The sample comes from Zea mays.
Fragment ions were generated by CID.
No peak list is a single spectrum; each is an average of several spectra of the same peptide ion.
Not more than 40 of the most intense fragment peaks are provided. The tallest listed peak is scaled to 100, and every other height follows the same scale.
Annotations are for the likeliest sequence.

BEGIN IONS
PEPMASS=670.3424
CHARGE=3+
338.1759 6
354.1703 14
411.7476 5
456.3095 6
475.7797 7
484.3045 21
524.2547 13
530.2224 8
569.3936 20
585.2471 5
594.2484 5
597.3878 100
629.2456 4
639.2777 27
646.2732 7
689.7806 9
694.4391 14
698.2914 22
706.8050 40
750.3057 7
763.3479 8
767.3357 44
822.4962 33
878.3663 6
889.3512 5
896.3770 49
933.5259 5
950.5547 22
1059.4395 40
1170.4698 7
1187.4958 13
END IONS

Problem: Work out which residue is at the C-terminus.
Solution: Arginine, i.e. R.

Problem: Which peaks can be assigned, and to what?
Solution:
  338.1759 y2
  524.2547 y3
  639.2777 y4
  767.3357 y5
  896.3770 y6
  1059.4395 y7
  530.2224 y7^2
  1187.4958 y8
  594.2484 y8^2
  706.8050 y10^2
  763.3479 y11^2
  484.3045 b4
  597.3878 b5
  694.4391 b6
  822.4962 b7
  411.7476 b7^2
  950.5547 b8
  475.7797 b8^2
  750.3057 y5-NH3
  878.3663 y6-H2O
  1170.4698 y8-NH3
  585.2471 y8-H2O^2
  698.2914 y10-NH3^2
  933.5259 b8-NH3
  456.3095 a4
  569.3936 a5
  354.1703 PQQ internal
  646.2732 PQQYE internal

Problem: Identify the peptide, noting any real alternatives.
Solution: KIEIIPQQYEQDWYR [confident]

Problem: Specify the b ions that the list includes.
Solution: b4, b5, b6, b7 and b8.

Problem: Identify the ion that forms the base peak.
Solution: m/z 597.3878, ion b5, the first 5 residues (KIEII), charge 1+.